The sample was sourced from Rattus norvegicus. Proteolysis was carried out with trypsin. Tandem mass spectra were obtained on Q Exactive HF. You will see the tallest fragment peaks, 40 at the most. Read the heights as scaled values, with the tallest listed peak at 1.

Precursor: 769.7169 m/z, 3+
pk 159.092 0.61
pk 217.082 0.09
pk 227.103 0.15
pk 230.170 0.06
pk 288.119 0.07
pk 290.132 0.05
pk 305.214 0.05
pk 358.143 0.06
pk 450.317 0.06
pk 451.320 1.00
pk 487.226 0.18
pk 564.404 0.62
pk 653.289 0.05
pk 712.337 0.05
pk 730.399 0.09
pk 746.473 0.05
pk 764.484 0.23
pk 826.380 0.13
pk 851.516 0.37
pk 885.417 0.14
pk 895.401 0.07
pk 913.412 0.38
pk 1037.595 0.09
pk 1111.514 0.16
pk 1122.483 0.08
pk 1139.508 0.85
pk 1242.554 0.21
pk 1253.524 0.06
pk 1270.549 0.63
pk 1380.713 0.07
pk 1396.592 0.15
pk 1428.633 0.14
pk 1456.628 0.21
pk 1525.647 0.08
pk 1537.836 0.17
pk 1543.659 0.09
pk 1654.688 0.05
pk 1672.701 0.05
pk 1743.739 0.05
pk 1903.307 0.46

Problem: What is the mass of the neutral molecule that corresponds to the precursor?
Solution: Evaluating 3 × (m/z − 1.00728) gives 2306.129 Da.

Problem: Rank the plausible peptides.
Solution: DNTRPGANSPEMWSEAIK[+304.2071]
Confidence: 99%

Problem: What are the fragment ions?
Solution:
159.092 immonium W
217.082 SE internal
227.103 PE internal
288.119 SEA internal
305.214 intact tag
358.143 PEM internal
451.320 y1
487.226 b4
564.404 y2
712.337 b7
746.473 y4-H2O
764.484 y4
826.380 b8
851.516 y5
885.417 a9
895.401 b9-H2O
913.412 b9
1037.595 y6
1111.514 a11
1122.483 b11-NH3
1139.508 b11
1242.554 a12
1253.524 b12-NH3
1270.549 b12
1428.633 a13
1456.628 b13
1525.647 b14-H2O
1543.659 b14
1654.688 b15-H2O
1672.701 b15
1743.739 b16

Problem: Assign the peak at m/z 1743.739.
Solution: m/z 1743.739 = b16; the first 16 residues (DNTRPGANSPEMWSEA), charge 1+.

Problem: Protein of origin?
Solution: ATP-dependent RNA helicase DDX1 (Ddx1, Q641Y8), residues 473 to 490.

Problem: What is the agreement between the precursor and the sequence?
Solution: Theoretical m/z = 769.7168, thus error = +0.1 ppm.